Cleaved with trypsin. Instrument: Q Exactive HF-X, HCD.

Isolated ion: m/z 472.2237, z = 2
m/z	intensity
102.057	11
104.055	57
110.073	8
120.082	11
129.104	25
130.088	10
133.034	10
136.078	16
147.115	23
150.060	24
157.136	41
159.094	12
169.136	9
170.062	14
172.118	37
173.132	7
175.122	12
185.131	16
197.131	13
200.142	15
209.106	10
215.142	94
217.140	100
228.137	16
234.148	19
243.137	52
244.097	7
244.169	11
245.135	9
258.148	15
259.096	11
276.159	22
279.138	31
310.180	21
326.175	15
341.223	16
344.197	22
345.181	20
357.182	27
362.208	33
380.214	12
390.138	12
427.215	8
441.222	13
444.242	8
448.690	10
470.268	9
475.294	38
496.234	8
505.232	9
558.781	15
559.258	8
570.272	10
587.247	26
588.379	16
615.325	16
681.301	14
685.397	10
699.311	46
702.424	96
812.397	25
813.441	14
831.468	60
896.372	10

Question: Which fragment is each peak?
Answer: 147.115: y1 +K; 310.180: y2 +Y; 441.222: y3 +M; 570.272: y4 +E; 699.311: y5 +E; 812.397: y6 +I; 245.135: b2 +MI; 129.104: y1-H2O; 130.088: y1-NH3; 681.301: y5-H2O; 217.140: a2; 390.138: internal EEM; 102.057: imm E; 104.055: imm M; 136.078: imm Y

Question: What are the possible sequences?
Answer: MIEEMYK, probability 0.99
Looks chimeric with: IENLIQSK [z=2] - 234.148: y2; 243.137: b2; 357.182: b3; 362.208: y3; 470.268: b4; 475.294: y4; 588.379: y5; 702.424: y6; 831.468: y7